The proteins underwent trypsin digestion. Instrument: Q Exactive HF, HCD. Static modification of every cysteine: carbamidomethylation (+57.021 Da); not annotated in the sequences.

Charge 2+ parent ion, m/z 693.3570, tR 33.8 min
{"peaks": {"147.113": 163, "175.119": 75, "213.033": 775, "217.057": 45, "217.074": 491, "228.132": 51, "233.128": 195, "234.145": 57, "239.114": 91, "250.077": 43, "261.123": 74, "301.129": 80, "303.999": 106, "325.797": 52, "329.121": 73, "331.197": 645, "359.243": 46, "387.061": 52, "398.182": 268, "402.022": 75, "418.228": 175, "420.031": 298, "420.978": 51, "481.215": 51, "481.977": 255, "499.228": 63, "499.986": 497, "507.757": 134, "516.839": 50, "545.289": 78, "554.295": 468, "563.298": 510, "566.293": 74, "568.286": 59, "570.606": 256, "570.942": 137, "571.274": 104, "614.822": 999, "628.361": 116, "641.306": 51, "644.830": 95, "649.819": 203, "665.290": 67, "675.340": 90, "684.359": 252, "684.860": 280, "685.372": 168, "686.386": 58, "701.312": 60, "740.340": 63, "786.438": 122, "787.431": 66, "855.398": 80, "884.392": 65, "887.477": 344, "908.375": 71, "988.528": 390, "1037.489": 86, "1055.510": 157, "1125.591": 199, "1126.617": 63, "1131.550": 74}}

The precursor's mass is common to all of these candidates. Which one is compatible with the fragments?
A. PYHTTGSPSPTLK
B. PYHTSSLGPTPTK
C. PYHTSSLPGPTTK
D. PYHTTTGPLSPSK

Select D (PYHTTTGPLSPSK).

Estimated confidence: secure
Peaks accounted for: y1 at 147.113; a2 at 233.128; y2 at 234.145; int HT at 239.114; b2 at 261.123; int YH at 301.129; y3 at 331.197; b3 at 398.182; y4 at 418.228; b4-H2O at 481.215; b4 at 499.228; y11-H2O^2 at 554.295; y11^2 at 563.298; y6 at 628.361; y12^2 at 644.830; p-H2O^2 at 684.359; p-H2O^2 13C at 684.860; b7-H2O at 740.340; y8 at 786.438; b8 at 855.398; y9 at 887.477; y10 at 988.528; b10 at 1055.510; y11 at 1125.591